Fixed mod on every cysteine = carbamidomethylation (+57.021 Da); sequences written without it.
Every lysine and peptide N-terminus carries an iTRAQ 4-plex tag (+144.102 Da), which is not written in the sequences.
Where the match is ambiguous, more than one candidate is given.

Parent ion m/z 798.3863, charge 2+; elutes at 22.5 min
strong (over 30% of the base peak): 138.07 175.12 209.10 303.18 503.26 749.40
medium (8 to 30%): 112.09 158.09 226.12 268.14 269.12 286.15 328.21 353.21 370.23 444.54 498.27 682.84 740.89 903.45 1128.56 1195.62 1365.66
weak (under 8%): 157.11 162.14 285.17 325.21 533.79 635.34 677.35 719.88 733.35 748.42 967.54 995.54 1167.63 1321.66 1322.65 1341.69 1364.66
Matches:
#1 S(+79.97)RPQGLTEAEQR, firm, 99%
PTMs: phosphorylation on S1; Chemical formula: C59[13C]3H107N21[15N]O25P; Monoisotopic mass: 1594.7586 Da; Precursor mass error: -0.4 ppm; Backbone bonds with an ion: 6 of 11; From protein: Nuclear factor NF-kappa-B p100 subunit (NFKB2, Q00653); Protein's organism: Homo sapiens; Residues whose order the peaks leave open: S1-R2, P3-Q4, G5-L6, T7-E8, A9-E10
Explained peaks:
  112.09 imm(R-NH3)
  157.11 y1-H2O
  158.09 y1-NH3
  175.12 y1
  226.12 internal-PQ
  285.17 y2-H2O
  286.15 y2-NH3
  303.18 y2
  370.23 b2-H3PO4
  498.27 b8-H3PO4 2+
  503.26 y4
  533.79 b9-H3PO4 2+
  733.35 y6
  749.40 precursor-H3PO4 2+
  903.45 y8
  995.54 b8-H3PO4
  1128.56 y10
  1195.62 b10-H3PO4

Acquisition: The analysed material came from Homo sapiens. Conditions of this sample: strain: HCT116; material: cells; extract: IMAC phosphopeptide enrichment; itraq mix: metastatic clone (116, 117) and non-metastatic parent clone (114, 115). Digestion protease: trypsin. Which instrument? LTQ Orbitrap Velos.